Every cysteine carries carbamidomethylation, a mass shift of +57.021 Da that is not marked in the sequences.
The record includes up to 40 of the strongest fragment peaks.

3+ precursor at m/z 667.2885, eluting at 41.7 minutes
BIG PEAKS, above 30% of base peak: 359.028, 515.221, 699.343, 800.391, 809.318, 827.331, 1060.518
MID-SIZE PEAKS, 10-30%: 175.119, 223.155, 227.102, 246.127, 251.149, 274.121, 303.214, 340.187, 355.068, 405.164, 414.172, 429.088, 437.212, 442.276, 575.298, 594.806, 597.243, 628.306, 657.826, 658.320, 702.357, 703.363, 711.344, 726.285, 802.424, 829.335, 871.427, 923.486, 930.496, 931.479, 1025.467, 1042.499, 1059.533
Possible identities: {"HLDACETMGNATAICSDK[Label:13C(6)]": 0.99}
Modifications: a heavy SILAC label on K18
Monoisotopic mass: 1998.8541 Da
Precursor error: -5.2 ppm
Matched intensity: 47%
Bonds covered: 11 of 17
Matched peaks:
515.221 → y4
628.306 → y5
699.343 → y6
800.391 → y7
871.427 → y8
1042.499 → y10
251.149 → b2
437.212 → b4
597.243 → b5
726.285 → b6
827.331 → b7
414.172 → b7++
1025.467 → y10-NH3
809.318 → b7-H2O
405.164 → b7-H2O++
223.155 → a2
246.127 → internal IC-CO
274.121 → internal IC

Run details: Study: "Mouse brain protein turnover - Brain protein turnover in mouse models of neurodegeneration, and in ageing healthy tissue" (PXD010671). The sample originates from Mus musculus. Recorded for this sample: medium: heavy lysine (13C6-lysine) diet. The sample was digested using trypsin. Note that the data were acquired on Q Exactive with HCD fragmentation.